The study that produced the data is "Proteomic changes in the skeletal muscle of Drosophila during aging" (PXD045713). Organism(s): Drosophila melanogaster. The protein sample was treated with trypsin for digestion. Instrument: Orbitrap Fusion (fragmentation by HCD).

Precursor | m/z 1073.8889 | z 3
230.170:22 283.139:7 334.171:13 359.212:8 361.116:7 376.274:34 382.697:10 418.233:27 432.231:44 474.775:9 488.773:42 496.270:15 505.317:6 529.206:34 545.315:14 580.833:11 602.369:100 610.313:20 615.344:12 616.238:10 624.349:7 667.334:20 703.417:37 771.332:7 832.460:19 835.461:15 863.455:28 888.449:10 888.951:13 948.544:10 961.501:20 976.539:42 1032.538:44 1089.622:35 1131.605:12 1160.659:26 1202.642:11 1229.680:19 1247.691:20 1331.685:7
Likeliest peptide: [TMT6plex]-EHNGPVLIASPAGGMDIEAVAEETPEK[TMT6plex]
Confidence: almost certain
Competing matches: none
Formula: C134[13C]8H229N33[15N]2O47S | Monoisotopic mass: 3218.6535 Da | Bond coverage: 21 of 26 | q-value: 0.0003
Annotated peaks:
230.170 22 intact tag
283.139 7 int(PAGG)
334.171 13 b4^2+
359.212 8 b1
361.116 7 int(GGMD)
376.274 34 y1
382.697 10 b5^2+
418.233 27 ?
432.231 44 b6^2+
474.775 9 ?
488.773 42 b7^2+
496.270 15 b2
505.317 6 y2
529.206 34 int(PAGGMD)
545.315 14 b8^2+
580.833 11 b9^2+
602.369 100 y3
610.313 20 b3
615.344 12 b10-H2O^2+
616.238 10 ?
624.349 7 b10^2+
667.334 20 b4
703.417 37 y4
771.332 7 ?
832.460 19 y5
835.461 15 a6
863.455 28 b6
888.449 10 b16^2+
888.951 13 b16^2+ iso1
948.544 10 a7
961.501 20 y6
976.539 42 b7
1032.538 44 y7
1089.622 35 b8
1131.605 12 y8
1160.659 26 b9
1202.642 11 y9
1229.680 19 b10-H2O
1247.691 20 b10
1331.685 7 y10